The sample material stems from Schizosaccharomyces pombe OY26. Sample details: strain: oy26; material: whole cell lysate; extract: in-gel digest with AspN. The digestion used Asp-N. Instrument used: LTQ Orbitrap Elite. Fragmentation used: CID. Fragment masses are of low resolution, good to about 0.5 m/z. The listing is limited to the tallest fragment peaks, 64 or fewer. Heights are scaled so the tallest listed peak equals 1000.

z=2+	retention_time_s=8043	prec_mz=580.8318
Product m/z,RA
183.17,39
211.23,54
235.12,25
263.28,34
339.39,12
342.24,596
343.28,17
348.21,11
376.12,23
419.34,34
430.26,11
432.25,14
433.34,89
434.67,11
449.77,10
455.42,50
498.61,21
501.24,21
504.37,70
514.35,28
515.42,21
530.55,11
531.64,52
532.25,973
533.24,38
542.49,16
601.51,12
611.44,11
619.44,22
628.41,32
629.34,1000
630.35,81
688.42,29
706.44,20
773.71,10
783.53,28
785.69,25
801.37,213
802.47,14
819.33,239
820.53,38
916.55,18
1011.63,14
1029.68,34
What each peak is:
- y3, 342.24
- y4, 455.42
- y6, 629.34
- y8, 785.69
- b2, 263.28
- b3, 376.12
- b4, 433.34
- b5, 532.25
- b6, 619.44
- b7, 706.44
- b8, 819.33
- b9, 916.55
- b10, 1029.68
- b5-H2O, 514.35
- b7-H2O, 688.42
- b8-H2O, 801.37
- a2, 235.12
- a5, 504.37
- b5 M+1, 533.24
- y6 M+1, 630.35
- b8-H2O M+1, 802.47
- b8 M+1, 820.53
What it could be:
  DFIGVSSIPLL - almost certain
Intensity explained: 89%
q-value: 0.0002
Taxon: Schizosaccharomyces pombe
Residues the ladder does not order: D1-F2